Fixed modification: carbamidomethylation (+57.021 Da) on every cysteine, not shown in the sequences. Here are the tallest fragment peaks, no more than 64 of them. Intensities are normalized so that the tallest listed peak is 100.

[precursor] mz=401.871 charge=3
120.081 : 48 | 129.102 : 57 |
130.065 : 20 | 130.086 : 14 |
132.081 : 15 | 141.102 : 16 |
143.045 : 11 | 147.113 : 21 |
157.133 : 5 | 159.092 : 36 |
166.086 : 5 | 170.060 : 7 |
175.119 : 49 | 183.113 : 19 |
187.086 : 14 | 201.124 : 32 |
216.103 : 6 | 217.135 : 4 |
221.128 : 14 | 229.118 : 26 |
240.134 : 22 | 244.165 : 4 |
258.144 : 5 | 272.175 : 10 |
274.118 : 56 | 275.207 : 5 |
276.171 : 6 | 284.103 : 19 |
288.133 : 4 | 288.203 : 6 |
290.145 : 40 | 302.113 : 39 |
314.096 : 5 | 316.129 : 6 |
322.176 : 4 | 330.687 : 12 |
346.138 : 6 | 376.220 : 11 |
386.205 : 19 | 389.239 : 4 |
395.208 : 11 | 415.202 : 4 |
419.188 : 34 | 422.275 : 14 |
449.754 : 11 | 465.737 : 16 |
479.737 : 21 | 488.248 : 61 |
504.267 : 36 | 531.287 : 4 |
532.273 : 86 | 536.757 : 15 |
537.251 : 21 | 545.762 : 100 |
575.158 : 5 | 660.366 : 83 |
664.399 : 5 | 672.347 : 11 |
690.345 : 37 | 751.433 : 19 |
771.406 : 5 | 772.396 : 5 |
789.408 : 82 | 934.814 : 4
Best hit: IDWEKLEN[Deamidated]R
Conf.: 0.99
Calculated monoisotopic mass: 1202.5932 Da
Protein: Protein kinase C alpha type (PRKCA, P17252)
Position in protein: 600-608
Organism: Homo sapiens
Observed mass: 1202.591 Da
Fragment assignments: 159.092 [W immonium]; 175.119 [y1]; 201.124 [a2]; 229.118 [b2]; 240.134 [internal EK-H2O]; 258.144 [internal EK]; 274.118 [internal DW-CO]; 288.133 [internal WE-CO]; 290.145 [y2]; 302.113 [internal DW]; 316.129 [internal WE]; 322.176 [y5-NH3^2]; 330.687 [y5^2]; 386.205 [y6-H2O^2]; 395.208 [y6^2]; 415.202 [b3]; 419.188 [y3]; 479.737 [y7-NH3^2]; 488.248 [y7^2]; 532.273 [y4]; 536.757 [y8-H2O^2]; 537.251 [y8-NH3^2]; 545.762 [y8^2]; 660.366 [y5]; 771.406 [y6-H2O]; 789.408 [y6]

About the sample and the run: The sample was taken from Homo sapiens. Enzymatic digestion was performed using trypsin. Note that fragmentation was by HCD.